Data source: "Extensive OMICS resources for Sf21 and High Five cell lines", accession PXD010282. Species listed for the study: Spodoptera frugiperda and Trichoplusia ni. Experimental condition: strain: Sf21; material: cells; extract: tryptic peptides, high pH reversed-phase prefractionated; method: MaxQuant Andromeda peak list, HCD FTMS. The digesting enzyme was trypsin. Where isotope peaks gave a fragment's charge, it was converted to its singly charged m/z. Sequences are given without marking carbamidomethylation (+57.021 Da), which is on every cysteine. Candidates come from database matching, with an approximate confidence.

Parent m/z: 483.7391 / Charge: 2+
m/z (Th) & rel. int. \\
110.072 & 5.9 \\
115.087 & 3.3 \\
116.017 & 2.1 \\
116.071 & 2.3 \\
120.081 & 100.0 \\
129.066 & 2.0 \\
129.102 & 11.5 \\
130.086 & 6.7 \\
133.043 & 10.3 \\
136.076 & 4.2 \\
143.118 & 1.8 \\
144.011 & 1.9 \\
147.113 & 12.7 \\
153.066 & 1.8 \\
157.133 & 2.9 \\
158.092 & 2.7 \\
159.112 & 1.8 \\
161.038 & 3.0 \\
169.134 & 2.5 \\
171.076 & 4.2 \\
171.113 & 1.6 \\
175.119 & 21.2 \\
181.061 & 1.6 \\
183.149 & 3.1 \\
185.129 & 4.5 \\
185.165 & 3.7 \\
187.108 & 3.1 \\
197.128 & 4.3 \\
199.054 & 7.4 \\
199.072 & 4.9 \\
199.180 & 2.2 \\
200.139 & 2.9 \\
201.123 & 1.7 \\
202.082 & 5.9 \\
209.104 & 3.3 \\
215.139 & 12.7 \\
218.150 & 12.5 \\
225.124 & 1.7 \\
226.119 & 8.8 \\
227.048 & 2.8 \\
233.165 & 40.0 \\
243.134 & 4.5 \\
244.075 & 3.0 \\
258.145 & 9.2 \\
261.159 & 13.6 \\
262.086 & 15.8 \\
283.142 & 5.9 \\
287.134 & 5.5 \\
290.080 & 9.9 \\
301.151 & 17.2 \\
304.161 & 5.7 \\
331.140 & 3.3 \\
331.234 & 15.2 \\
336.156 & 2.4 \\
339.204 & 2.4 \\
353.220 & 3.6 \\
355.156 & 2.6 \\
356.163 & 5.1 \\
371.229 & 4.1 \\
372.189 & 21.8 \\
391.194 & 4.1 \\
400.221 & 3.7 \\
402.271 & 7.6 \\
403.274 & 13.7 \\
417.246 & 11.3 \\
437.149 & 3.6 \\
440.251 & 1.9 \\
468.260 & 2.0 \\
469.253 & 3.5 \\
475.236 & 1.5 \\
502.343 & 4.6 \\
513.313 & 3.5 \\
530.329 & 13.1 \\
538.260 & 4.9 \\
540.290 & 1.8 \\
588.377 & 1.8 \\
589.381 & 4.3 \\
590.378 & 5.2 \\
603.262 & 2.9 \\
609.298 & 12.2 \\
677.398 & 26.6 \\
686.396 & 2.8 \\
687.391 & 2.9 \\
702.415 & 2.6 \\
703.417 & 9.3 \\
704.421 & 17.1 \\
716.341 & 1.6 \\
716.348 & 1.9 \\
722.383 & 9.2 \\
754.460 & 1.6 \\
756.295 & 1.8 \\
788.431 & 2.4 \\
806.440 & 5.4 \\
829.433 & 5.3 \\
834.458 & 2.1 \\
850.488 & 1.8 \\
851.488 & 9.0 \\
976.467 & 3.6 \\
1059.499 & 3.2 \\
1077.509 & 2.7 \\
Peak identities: immonium F 120.081 | y5 677.398 | y1 175.119 | a2 262.086 | y4 530.329 | y3 417.246 | a1 133.043 | b2 290.080 | y2 304.161 | y2-17 287.134 | y6 806.440 | y3-17 400.221 | b3 437.149 | y1-17 158.092 | y6-18 788.431 | y5^2 339.204
Likeliest peptide: CEFLIER
Confidence in the match: 99%
Modified residues: only the fixed ones
Elemental formula: C42H67N11O13S
Share of listed intensity explained: 34%
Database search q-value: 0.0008